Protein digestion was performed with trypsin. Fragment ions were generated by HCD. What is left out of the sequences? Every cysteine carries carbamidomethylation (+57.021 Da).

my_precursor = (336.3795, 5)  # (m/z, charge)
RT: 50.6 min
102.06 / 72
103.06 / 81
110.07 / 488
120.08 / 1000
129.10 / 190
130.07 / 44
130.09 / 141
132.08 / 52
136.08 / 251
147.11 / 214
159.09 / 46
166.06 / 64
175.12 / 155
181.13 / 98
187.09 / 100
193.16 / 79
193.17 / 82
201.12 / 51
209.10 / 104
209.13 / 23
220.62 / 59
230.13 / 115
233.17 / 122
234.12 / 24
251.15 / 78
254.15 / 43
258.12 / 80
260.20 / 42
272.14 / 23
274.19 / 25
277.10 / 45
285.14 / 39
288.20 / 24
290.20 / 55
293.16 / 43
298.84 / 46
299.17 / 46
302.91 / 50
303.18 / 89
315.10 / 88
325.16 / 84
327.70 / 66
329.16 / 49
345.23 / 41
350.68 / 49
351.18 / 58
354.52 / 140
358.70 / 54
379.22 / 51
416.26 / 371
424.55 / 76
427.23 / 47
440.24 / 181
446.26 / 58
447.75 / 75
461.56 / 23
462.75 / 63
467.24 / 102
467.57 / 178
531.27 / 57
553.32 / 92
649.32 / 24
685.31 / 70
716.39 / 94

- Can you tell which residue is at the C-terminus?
  That is arginine (R).

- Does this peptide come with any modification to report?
  Nope.

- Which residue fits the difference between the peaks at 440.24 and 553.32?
  The spacing comes out at 113.08. That corresponds to leucine or isoleucine (L/I), residue mass 113.08.

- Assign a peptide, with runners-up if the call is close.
  FIQEVHAHYLHQR
How sure: 99%

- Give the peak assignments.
  120.08 -> Imm-F, 110.07 -> Imm-H, 136.08 -> Imm-Y, 440.24 -> y3, 175.12 -> y1, 354.52 -> y8^3+, 233.17 -> a2, 209.10 -> int HA, 716.39 -> y5, 553.32 -> y4, 303.18 -> y2, 251.15 -> int LH, 102.06 -> Imm-E, 462.75 -> y7^2+, 220.62 -> y3^2+, 531.27 -> y8^2+, 358.70 -> y5^2+, 427.23 -> y6^2+

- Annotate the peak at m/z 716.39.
  Ion y5 is the peak at m/z 716.39: the last 5 residues (YLHQR), charge 1+.

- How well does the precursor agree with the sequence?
  Calculated m/z 336.3780 implies an error of +4.5 ppm.

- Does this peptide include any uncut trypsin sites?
  There are none.